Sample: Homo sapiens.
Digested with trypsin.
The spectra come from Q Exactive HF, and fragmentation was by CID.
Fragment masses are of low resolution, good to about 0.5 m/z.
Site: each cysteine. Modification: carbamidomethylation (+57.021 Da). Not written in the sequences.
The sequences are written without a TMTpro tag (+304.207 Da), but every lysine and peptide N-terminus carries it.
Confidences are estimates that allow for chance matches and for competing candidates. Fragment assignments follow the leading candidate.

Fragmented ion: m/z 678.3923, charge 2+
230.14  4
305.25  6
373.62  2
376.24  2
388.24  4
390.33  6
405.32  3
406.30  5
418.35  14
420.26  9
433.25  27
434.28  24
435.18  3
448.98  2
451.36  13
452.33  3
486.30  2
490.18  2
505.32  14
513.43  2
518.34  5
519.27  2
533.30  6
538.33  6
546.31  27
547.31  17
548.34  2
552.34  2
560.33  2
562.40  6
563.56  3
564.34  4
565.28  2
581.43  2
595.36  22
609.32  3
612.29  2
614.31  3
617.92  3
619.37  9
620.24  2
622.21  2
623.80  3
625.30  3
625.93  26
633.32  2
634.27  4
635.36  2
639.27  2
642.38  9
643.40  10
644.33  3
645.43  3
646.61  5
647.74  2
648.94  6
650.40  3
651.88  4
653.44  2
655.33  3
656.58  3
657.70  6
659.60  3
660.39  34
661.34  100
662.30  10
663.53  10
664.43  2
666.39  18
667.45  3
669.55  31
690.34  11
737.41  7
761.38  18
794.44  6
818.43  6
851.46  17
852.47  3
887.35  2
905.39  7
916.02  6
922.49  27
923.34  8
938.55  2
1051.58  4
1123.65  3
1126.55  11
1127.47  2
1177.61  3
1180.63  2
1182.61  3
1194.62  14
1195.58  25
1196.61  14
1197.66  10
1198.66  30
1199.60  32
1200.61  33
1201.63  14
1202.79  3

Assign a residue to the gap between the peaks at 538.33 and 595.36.
The difference is 57.03, which corresponds to glycine (G), residue mass 57.02.

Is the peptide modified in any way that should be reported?
Modifications to report: none.

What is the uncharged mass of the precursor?
The expression (m/z − 1.00728) × 2 evaluates to 1354.770 Da.

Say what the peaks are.
y1+ +K = 451.36 | y2+ +S = 538.33 | y3+ +G = 595.36 | y4+ +A = 666.39 | y5+ +A = 737.41 | y6+ +G = 794.44 | y7+ +G = 851.46 | y8+ +A = 922.49 | b2+ +EA = 505.32 | b3+ +G = 562.40 | b4+ +G = 619.37 | b5+ +A = 690.34 | b6+ +A = 761.38 | b7+ +G = 818.43 | y1-H2O+ = 433.25 | b8-H2O+ = 887.35 | a1+ = 406.30 | p-H2O++ = 669.55 | y1+ M+1 = 452.33 | b3+ M+1 = 563.56 | b4+ M+1 = 620.24 | y4+ M+1 = 667.45 | y7+ M+1 = 852.47 | y8+ M+1 = 923.34

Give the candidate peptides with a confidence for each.
EAGGAAGSK (very high)

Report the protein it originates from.
Dermokine (DMKN, Q6E0U4), residues 58 to 66.

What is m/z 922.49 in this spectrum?
m/z 922.49 is assigned as y8+, that is, the last 8 residues (AGGAAGSK), charge 1+.